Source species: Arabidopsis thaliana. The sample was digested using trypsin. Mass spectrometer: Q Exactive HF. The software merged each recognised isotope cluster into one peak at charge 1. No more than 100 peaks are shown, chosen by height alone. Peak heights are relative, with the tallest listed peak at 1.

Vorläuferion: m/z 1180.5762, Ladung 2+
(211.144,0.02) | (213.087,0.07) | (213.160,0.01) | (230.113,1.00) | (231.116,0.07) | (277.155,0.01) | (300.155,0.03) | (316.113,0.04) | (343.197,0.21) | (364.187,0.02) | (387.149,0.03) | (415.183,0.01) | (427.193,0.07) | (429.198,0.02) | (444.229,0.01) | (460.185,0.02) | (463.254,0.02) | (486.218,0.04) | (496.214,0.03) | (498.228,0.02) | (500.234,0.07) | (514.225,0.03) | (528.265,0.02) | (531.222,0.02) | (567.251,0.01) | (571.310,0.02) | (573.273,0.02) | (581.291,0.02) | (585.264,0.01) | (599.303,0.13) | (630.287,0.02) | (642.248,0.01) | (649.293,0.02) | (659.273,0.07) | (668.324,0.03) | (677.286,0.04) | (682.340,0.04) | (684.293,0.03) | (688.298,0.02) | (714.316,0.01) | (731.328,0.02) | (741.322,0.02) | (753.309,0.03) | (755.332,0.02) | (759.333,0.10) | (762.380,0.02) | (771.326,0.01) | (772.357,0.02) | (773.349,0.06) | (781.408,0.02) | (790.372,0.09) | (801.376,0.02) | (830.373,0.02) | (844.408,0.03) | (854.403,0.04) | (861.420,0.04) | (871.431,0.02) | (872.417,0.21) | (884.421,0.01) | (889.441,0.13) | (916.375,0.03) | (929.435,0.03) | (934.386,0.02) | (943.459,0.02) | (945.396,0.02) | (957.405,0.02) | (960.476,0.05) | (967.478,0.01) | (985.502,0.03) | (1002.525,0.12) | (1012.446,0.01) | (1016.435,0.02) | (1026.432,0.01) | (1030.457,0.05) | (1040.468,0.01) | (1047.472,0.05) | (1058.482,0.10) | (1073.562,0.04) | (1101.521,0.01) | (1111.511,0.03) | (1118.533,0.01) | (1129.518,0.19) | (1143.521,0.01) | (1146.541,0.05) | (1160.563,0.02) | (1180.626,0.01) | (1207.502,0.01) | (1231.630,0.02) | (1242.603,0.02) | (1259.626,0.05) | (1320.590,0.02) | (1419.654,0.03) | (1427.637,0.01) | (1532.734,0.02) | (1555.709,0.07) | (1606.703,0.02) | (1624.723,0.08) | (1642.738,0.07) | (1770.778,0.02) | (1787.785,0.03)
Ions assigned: 230.113 y2, 343.197 y3, 1231.630 y11, 300.155 b3, 429.198 b4, 500.234 b5, 599.303 b6, 759.333 b7, 872.417 b8, 929.435 b9, 1058.482 b10, 1129.518 b11, 1427.637 b14, 1555.709 b15, 1642.738 b16, 213.087 y2-17, 581.291 b6-18, 741.322 b7-18, 854.403 b8-18, 1040.468 b10-18, 1111.511 b11-18, 1624.723 b16-18, 1787.785 b17-18, 571.310 a6, 1101.521 a11, 211.144 IP internal, 213.160 LV internal, 277.155 YL internal, 316.113 ADE internal, 364.187 SYL internal, 387.149 ADEA internal, 415.183 DEAV internal, 427.193 PSNQ internal, 444.229 AVC[+57.0215]I internal, 460.185 EAVC[+57.0215] internal, 463.254 SYLV internal, 514.225 PSNQS internal, 677.286 PSNQSY internal, 231.116 y2 13C
Top hit: LADEAVC[+57.0215]IGEAPSNQSYLVIPN
P(correct): 99%
Chemical formula: C102H162N26O36S
Matched intensity: 63%
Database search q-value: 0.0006
Order taken from the database: L1-D3, P12-N14, Y17-V19, P21-N22